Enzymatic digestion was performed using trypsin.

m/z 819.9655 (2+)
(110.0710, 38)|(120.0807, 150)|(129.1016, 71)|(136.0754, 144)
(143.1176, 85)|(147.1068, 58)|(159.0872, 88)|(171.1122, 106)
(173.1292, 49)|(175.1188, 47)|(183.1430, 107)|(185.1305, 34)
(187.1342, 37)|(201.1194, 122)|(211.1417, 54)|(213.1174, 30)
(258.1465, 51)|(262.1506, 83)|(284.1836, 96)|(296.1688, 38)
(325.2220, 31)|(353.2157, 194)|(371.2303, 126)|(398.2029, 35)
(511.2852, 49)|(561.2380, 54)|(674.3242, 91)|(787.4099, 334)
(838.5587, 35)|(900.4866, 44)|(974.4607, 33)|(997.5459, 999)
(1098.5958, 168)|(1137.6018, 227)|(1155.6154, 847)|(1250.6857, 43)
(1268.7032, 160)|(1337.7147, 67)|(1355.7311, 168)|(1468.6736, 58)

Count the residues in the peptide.
The peptide has 15 residues.

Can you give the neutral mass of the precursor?
The neutral mass is 1637.916 Da, from (m/z − 1.00728) × 2.

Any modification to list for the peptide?
No, none to report.

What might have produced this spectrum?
{"GLLSLGTPLPWLESR": "99%"}

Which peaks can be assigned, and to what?
a2 at 143.1176; b2 at 171.1122; y1 at 175.1188; SLG internal at 258.1465; y2 at 262.1506; b4-H2O at 353.2157; b4 at 371.2303; y6 at 787.4099; y7 at 900.4866; y8 at 997.5459; y9 at 1098.5958; y10-H2O at 1137.6018; y10 at 1155.6154; y11-H2O at 1250.6857; y11 at 1268.7032; y12-H2O at 1337.7147; y12 at 1355.7311